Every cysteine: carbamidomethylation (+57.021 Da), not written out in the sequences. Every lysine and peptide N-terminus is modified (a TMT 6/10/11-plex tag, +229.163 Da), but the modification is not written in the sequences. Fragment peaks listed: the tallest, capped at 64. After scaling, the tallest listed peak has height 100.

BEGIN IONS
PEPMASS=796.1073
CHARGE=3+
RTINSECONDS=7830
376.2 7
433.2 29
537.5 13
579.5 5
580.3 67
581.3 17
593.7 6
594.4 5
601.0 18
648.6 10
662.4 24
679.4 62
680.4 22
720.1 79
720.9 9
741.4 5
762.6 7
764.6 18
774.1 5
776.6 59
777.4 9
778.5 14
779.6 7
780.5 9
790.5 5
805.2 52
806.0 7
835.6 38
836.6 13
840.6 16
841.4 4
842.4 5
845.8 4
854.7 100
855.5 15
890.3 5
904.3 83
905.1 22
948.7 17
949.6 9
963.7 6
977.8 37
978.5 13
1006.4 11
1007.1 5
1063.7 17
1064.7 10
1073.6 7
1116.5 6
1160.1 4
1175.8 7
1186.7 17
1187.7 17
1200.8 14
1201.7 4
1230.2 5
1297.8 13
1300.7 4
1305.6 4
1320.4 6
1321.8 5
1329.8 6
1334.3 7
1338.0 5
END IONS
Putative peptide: VQFHTCAIHDLGVVFGK, very strong, 99%
Monoisotopic mass: 2385.3033 Da | Error: -1.4 ppm | Explained intensity: 77% | Cleavages seen: 12 of 16 | Organism: Homo sapiens | Residues whose order the peaks leave open: V1-H4, C6-A7
Ion assignments: 376.2 -> y1 | 433.2 -> y2 | 537.5 -> b7^2 | 580.3 -> y3 | 581.3 -> y3 isotope | 601.0 -> y9^2 | 648.6 -> y10-H2O^2 | 662.4 -> b9^2 or y4-NH3 | 679.4 -> y4 | 680.4 -> y4 isotope | 720.1 -> b10^2 | 741.4 -> b4 | 776.6 -> b11^2 | 778.5 -> y5 | 779.6 -> y5 isotope | 805.2 -> b12^2 | 835.6 -> y6 | 836.6 -> y6 isotope | 842.4 -> b5 | 854.7 -> b13^2 | 904.3 -> b14^2 | 948.7 -> y7 | 949.6 -> y7 isotope | 977.8 -> b15^2 | 1006.4 -> b16^2 | 1063.7 -> y8 | 1064.7 -> y8 isotope | 1073.6 -> b7 | 1186.7 -> b8 | 1200.8 -> y9 | 1201.7 -> y9 isotope

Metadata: The sample material stems from Homo sapiens. Proteolysis was carried out with trypsin. Fragmentation: CID; instrument: Orbitrap Fusion. The fragment scans are low resolution (about ±0.5 m/z).